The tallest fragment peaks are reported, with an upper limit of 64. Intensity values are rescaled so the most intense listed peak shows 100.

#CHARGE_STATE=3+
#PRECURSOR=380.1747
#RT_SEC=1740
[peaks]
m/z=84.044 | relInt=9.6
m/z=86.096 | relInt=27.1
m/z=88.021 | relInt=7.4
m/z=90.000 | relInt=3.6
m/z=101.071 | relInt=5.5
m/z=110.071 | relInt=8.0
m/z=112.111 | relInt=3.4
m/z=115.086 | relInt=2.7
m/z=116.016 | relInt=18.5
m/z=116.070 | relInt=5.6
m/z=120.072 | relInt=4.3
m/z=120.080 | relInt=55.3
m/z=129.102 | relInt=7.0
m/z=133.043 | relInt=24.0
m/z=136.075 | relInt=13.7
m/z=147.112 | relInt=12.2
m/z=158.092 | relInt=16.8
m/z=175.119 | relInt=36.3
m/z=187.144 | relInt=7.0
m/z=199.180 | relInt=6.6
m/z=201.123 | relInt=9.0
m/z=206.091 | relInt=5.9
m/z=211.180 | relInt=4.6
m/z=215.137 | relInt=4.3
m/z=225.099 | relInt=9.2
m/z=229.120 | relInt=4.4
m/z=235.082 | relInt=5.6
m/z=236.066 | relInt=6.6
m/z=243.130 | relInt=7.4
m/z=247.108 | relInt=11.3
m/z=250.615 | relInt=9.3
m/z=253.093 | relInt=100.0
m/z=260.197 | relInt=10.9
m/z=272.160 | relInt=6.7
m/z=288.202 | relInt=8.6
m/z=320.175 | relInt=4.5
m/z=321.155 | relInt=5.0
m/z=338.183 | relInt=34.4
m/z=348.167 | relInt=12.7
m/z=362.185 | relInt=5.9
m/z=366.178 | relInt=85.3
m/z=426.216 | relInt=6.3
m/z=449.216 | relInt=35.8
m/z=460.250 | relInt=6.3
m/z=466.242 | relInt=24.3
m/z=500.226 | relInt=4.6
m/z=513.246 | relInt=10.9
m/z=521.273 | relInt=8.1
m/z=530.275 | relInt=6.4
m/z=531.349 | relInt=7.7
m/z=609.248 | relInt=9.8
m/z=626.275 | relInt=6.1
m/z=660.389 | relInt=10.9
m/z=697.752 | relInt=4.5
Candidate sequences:
- DHLFC[+57.0215]QYR [very strong]
Chemical formula: C50H71N15O14S; Theoretical neutral mass: 1137.5026 Da; Mass error: -0.3 ppm; Matched intensity: 70%; Bonds covered: 6 of 7; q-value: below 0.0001; Source protein: 2-oxoisovalerate dehydrogenase subunit alpha (TGME49_239490, S8GG59); Protein's organism: Toxoplasma gondii
Peak assignments: y1 175.119 | y2 338.183 | y3 466.242 | y4 626.275 | b2 253.093 | b3 366.178 | b4 513.246 | y1-NH3 158.092 | y2-H2O 320.175 | y2-NH3 321.155 | y3-NH3 449.216 | y4-NH3 609.248 | b2-H2O 235.082 | b3-H2O 348.167 | a2 225.099 | imm(Q-NH3) 84.044 | imm(L/I) 86.096 | imm(Q) 101.071 | imm(H) 110.071 | imm(F) 120.080 | imm(C(cam)) 133.043 | imm(Y) 136.075

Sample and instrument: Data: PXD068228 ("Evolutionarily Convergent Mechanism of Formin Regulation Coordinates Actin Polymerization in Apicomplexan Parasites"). The sample was prepared from Toxoplasma gondii ME49. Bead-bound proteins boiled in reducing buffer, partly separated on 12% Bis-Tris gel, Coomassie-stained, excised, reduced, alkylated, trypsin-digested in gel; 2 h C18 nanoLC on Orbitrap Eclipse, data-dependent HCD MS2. Sample details: strain: ME49; extract: in-gel tryptic digest. Digestion: trypsin. Mass spectrometer: Orbitrap Eclipse.